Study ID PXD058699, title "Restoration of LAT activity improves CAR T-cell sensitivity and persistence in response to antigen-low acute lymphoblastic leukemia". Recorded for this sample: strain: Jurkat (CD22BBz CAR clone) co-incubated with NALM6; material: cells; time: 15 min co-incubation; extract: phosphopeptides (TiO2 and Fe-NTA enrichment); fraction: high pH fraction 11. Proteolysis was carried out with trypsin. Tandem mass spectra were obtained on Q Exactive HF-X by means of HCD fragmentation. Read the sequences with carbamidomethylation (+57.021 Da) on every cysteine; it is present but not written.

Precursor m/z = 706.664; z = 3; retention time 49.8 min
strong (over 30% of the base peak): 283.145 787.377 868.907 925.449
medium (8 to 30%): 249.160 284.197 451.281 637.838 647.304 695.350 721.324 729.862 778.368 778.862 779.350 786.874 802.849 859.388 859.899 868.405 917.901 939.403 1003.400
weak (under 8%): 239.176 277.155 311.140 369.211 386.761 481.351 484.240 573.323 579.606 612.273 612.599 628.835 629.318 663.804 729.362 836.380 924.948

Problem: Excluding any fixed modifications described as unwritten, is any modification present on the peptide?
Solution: Yes. Reportable: phosphorylation on S6, a heavy SILAC label on R13, a heavy SILAC label on R16 and a SILAC label on K17.

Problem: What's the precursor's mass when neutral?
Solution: 2116.970 Da; that is (m/z − 1.00728) times 3.

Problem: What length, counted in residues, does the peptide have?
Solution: The peptide is 17 residues long.

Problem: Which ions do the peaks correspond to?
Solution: 481.351: y4 | 386.761: y6++ +ER[+6.0201] | 451.281: y7++ +E | 573.323: y9++ +ED | 637.838: y10++ +E | 695.350: y11++ +D | 778.862: y12++ +S[+79.9663] | 836.380: y13++ +D | 917.901: y14++ +Y | 612.273: y14+++ | 284.197: b3 +GLL | 628.835: y10-H2O++ | 629.318: y10-NH3++ | 729.862: y12-H3PO4++ | 787.377: y13-H3PO4++ | 868.907: y14-H3PO4++ | 925.449: y15-H3PO4++ | 249.160: internal LY-CO | 277.155: internal LY

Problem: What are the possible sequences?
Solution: GLLYDS[+79.9663]DEEDEER[+6.0201]PAR[+6.0201]K[+4.0251], confident, 99%